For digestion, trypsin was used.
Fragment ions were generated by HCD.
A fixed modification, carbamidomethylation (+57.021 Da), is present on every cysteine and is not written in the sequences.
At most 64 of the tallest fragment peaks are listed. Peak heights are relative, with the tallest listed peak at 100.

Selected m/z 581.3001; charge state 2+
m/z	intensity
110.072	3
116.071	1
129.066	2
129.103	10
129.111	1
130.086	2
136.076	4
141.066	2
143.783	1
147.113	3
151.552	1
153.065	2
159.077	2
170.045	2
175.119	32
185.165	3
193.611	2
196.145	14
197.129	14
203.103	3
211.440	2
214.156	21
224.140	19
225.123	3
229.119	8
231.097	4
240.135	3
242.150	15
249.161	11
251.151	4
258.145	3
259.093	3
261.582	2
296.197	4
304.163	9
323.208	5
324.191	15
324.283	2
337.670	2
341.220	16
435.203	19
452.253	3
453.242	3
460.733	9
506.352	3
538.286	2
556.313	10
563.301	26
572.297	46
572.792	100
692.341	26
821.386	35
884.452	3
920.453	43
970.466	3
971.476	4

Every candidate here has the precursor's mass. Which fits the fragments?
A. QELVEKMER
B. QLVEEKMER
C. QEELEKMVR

Option B. b and y ion matches: 5 for A, 10 for B and 1 for C.

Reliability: very high
Peak identities: 175.119: y_1, 214.156: a_2, 224.140: b_2-H2O, 225.123: b_2-NH3, 229.119: int. VE, 231.097: int. EE-CO, 240.135: int. EK-H2O, 242.150: b_2, 258.145: int. EK, 259.093: int. EE, 304.163: y_2, 323.208: b_3-H2O, 324.191: b_3-NH3, 337.670: y_5-H2O²⁺, 341.220: b_3, 435.203: y_3, 452.253: b_4-H2O, 460.733: y_7²⁺, 563.301: y_4, 572.297: prec-H2O²⁺, 572.792: prec-NH3²⁺, 692.341: y_5, 821.386: y_6, 920.453: y_7, 970.466: b_8-NH3